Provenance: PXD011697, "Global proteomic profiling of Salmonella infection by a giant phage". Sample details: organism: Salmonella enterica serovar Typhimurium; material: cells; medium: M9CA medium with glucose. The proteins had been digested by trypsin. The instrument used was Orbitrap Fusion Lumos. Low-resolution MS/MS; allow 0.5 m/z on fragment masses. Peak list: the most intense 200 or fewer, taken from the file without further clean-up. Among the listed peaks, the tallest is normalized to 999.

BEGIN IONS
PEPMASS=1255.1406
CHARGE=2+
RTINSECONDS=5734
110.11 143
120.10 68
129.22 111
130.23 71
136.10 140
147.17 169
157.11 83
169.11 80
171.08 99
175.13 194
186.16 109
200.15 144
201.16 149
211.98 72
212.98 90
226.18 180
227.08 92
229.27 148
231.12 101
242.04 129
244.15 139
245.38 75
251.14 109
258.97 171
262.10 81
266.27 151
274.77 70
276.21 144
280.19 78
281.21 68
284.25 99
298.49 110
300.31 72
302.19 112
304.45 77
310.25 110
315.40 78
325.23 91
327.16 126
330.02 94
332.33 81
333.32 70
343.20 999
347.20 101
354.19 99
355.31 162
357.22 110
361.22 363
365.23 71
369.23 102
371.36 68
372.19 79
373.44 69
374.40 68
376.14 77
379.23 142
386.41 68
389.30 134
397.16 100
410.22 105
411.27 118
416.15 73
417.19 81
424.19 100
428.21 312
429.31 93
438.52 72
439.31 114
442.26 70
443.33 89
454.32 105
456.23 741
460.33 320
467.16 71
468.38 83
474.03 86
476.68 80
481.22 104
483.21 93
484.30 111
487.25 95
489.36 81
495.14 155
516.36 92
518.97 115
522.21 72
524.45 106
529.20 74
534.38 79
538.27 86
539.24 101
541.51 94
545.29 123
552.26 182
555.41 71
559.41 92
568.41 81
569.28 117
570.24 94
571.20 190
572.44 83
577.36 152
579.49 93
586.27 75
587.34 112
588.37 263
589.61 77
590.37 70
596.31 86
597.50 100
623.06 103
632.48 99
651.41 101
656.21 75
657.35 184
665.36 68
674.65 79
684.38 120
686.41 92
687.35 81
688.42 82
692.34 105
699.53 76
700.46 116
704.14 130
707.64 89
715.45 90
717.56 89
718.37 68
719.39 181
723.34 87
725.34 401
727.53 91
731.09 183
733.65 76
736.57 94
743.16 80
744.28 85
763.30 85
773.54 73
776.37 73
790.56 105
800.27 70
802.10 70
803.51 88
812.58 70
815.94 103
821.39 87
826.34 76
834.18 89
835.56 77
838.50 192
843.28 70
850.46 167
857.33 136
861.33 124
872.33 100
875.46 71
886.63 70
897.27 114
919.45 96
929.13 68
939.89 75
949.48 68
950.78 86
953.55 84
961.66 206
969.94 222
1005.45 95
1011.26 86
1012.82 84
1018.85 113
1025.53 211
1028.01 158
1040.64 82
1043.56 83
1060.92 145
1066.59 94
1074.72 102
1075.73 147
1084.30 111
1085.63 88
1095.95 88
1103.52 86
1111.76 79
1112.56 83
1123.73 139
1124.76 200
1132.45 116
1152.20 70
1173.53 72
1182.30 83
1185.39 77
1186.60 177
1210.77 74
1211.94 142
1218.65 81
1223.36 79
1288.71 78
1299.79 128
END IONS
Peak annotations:
| m/z | ion |
|---|---|
| 110.11 | Imm-H |
| 120.10 | Imm-F |
| 147.17 | y1 |
| 201.16 | a2 |
| 244.15 | y2-H2O |
| 262.10 | y2 |
| 325.23 | b3-H2O |
| 343.20 | b3 |
| 361.22 | y3 |
| 428.21 | a4 |
| 439.31 | b4-NH3 |
| 442.26 | y4-H2O |
| 456.23 | b4 |
| 460.33 | y4 |
| 552.26 | b5-NH3 |
| 569.28 | b5 |
| 588.37 | y5 |
| 725.34 | y6 |
| 838.50 | y7 |
| 1066.59 | y9 |
| 1123.73 | y10 |
| 1186.60 | b9 |
| 1210.77 | y11 |
Top hit: LDNIIW[Dioxidation]FDHLSGEVIHQVVDK
Posterior probability: 0.85
Modified residues: dioxidation on W6 | Molecular formula: C114H173N29O35 | Calculated monoisotopic mass: 2508.2649 Da | Error: +0.7 ppm | Share of listed intensity explained: 23% | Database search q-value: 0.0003 | Order not fixed by the main ion series: L1-N3, W6-H9, E13-V14